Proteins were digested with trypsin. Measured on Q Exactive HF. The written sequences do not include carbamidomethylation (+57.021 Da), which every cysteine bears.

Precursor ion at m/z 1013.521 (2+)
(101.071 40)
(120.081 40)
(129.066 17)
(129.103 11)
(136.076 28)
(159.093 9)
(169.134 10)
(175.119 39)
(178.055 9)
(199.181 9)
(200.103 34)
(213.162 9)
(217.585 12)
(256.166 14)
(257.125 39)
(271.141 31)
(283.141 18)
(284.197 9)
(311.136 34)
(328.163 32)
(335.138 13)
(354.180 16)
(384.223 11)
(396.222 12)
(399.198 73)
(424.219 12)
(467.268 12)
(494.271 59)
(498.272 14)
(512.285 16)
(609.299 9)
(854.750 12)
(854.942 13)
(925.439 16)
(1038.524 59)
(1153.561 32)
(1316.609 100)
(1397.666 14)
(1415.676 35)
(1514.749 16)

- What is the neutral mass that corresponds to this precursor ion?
  The m/z less the proton mass (1.00728), all multiplied by 2, is 2025.027 Da.

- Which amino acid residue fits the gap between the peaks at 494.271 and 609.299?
  The residue matching the gap of 115.028 is aspartate (D), residue mass 115.027.

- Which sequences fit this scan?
  1) GAQAAIVVYDITNTDTFAR | high, 90%

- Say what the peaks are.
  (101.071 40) a2
(120.081 40) imm. F
(129.066 17) b2
(129.103 11) unassigned
(136.076 28) imm. Y
(159.093 9) unassigned
(169.134 10) unassigned
(175.119 39) y1
(178.055 9) unassigned
(199.181 9) unassigned
(200.103 34) int AQ
(213.162 9) unassigned
(217.585 12) unassigned
(256.166 14) int AAI
(257.125 39) b3
(271.141 31) int AQA
(283.141 18) unassigned
(284.197 9) int AIV
(311.136 34) b4-NH3
(328.163 32) b4
(335.138 13) unassigned
(354.180 16) unassigned
(384.223 11) int QAAI
(396.222 12) unassigned
(399.198 73) b5
(424.219 12) unassigned
(467.268 12) unassigned
(494.271 59) y4
(498.272 14) unassigned
(512.285 16) b6
(609.299 9) y5
(854.750 12) unassigned
(854.942 13) unassigned
(925.439 16) y8
(1038.524 59) y9
(1153.561 32) y10
(1316.609 100) y11
(1397.666 14) y12-H2O
(1415.676 35) y12
(1514.749 16) y13

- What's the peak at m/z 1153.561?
  m/z 1153.561: y10, the last 10 residues (DITNTDTFAR), charge 1+.

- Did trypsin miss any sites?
  Zero missed sites.